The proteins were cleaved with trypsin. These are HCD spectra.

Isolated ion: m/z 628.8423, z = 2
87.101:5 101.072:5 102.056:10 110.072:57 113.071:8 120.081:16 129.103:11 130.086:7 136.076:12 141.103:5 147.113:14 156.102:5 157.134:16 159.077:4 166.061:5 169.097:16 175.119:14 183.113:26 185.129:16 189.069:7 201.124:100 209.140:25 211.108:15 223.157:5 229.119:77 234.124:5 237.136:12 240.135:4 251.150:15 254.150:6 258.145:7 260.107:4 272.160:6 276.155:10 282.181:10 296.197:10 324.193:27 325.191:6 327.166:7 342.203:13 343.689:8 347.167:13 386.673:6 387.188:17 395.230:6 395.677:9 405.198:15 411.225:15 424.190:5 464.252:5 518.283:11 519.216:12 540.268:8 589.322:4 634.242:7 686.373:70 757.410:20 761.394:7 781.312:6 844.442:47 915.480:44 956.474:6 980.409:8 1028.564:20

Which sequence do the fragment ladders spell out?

Charge 2+ and m/z 628.8423 put the neutral mass of the precursor at 1255.670 Da.

The y series is read from the C-terminus and starts from water plus a proton (19.018):
y1 147.113: +128.095 = K
y2 276.155: +129.042 = E
y3 405.198: +129.043 = E
y4 518.283: +113.085 = L/I
y5 589.322: +71.039 = A
y6 686.373: +97.051 = P
y7 757.410: +71.037 = A
y8 844.442: +87.032 = S
y9 915.480: +71.038 = A
y10 1028.564: +113.084 = L/I
What is left from the last y ion to MH+: 228.11 = maybe D + L/I, or E + V; order not shown

b series, read from the N-terminus, starting from a proton (1.007):
b2 229.119: +228.112 = maybe D + L/I, or E + V, or M + P; order not shown
b3 342.203: +113.084 = L/I

The steps fix [228.112 Da]LASAPALEEK, where a mass stands for residues that they leave open. I and L are not distinguished.

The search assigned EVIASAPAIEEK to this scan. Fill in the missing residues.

EV weighs 228.111, for the gap of 228.112.
Peptide mass: 1255.666 Da (calculated).

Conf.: confident
Identified fragments: 102.056 a1 | 129.103 y1-H2O | 130.086 y1-NH3 | 141.103 int(AP-CO) | 147.113 y1 | 157.134 int(IA-CO) | 159.077 int(AS) | 169.097 int(AP) | 185.129 int(IA) | 201.124 a2 | 211.108 b2-H2O | 229.119 b2 | 240.135 int(APA) | 254.150 int(IAS-H2O) | 258.145 y2-H2O | 272.160 int(IAS) | 276.155 y2 | 282.181 int(PAI) | 324.193 b3-H2O | 327.166 int(ASAP) | 342.203 b3 | 343.689 y6²⁺ | 387.188 y3-H2O | 395.230 b4-H2O | 405.198 y3 | 411.225 int(PAIE) | 518.283 y4 | 540.268 int(PAIEE) | 589.322 y5 | 686.373 y6 | 757.410 y7 | 844.442 y8 | 915.480 y9 | 1028.564 y10